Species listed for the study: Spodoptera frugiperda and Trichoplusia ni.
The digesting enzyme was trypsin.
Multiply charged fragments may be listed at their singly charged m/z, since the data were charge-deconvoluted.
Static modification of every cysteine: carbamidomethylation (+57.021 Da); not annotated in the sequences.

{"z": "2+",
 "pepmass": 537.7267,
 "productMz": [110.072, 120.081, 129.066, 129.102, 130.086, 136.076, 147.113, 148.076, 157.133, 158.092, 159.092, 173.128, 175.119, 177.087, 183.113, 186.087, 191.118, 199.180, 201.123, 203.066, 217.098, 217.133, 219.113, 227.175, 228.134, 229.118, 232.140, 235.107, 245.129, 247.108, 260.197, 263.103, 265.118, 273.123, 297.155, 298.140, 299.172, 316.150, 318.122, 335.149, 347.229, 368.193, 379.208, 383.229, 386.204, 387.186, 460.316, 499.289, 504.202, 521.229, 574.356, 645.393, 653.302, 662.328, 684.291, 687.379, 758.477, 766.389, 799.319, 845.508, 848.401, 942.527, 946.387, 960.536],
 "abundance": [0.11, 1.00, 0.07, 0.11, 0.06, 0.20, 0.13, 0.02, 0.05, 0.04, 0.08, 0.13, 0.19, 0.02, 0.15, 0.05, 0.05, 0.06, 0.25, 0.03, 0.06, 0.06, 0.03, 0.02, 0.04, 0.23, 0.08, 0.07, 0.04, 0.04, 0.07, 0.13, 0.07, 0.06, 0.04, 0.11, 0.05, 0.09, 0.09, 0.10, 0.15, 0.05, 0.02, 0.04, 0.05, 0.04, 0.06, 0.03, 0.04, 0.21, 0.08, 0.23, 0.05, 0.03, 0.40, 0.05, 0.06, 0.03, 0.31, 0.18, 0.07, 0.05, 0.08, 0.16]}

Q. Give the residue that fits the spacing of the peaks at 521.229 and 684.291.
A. The observed gap, 163.062, agrees with the residue mass of tyrosine (Y), 163.063.

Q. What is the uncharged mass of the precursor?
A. In daltons, 1073.439, from (m/z − 1.00728) × 2.

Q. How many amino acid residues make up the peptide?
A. 8 residues in total.

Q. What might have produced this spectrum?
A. GAFDYWCR - 99%

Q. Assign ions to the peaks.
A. Imm-F 120.081 | b2 129.066 | Imm-Y 136.076 | y1-NH3 158.092 | Imm-W 159.092 | y1 175.119 | internal-AF-CO 191.118 | internal-AF 219.113 | internal-FD-CO 235.107 | internal-FD 263.103 | y2-NH3 318.122 | y2 335.149 | y3-NH3 504.202 | y3 521.229 | y4 684.291 | y5 799.319 | y6 946.387

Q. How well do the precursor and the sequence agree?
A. The theoretical m/z is 537.7267, which gives an error of 0.0 ppm.

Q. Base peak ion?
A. The identity of the m/z 120.081 peak is Imm-F: the immonium ion of phenylalanine.

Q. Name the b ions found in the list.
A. b2.

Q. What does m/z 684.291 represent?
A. The peak at m/z 684.291 comes from y4, that is, the last 4 residues (YWCR), charge 1+.